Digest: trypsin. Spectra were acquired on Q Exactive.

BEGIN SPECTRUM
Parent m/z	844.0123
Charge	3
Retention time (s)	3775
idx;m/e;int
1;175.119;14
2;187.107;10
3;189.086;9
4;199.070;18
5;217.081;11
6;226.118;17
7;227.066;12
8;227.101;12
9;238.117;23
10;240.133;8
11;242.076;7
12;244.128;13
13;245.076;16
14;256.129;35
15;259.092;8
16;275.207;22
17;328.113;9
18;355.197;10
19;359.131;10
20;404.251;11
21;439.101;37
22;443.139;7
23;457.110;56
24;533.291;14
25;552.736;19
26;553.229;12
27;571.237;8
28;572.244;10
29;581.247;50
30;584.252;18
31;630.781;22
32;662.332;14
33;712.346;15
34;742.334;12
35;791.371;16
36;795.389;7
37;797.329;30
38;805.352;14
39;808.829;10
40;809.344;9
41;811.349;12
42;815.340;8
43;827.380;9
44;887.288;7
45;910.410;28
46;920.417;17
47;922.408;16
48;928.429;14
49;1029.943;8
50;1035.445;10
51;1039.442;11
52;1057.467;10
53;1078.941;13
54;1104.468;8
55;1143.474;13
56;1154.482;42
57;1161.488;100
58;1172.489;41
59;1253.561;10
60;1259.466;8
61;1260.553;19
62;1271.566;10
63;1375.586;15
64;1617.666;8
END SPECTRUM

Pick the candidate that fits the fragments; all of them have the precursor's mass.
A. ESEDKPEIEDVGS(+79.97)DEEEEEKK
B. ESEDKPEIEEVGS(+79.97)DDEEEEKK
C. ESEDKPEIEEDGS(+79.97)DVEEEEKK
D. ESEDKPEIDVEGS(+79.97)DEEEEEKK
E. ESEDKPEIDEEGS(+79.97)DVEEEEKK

The answer is A.

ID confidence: very high, 99%
Labelled peaks: y2+ +KK = 275.21, y3+ +E = 404.25, y4+ +E = 533.29, y5+ +E = 662.33, y6+ +E = 791.37, y7+ +E = 920.42, y8+ +D = 1035.45, y10+ +GS(+79.97) = 1259.47, b2+ +ES = 217.08, b7+ = 815.34, b8+ +I = 928.43, b9+ +E = 1057.47, b10+ +D = 1172.49, b11+ +V = 1271.57, y9-H3PO4+ = 1104.47, y9-H3PO4++ = 552.74, y10-H3PO4+ = 1161.49, y10-H3PO4++ = 581.25, y11-H3PO4+ = 1260.55, y11-H3PO4++ = 630.78, y12-H3PO4+ = 1375.59, y16-H3PO4++ = 922.41, b2-H2O+ = 199.07, b3-H2O+ = 328.11, b4-H2O+ = 443.14, b5-H2O+ = 571.24, b7-H2O+ = 797.33, b8-H2O+ = 910.41, b10-H2O+ = 1154.48, b11-H2O+ = 1253.56, b20-H3PO4++ = 1143.47, a2+ = 189.09, prec-H3PO4+++ = 811.35, int. ED-H2O = 227.07, int. PE = 227.10, int. DK = 244.13, int. ED = 245.08, int. EE = 259.09, int. KPE = 355.20, int. PEIED = 584.25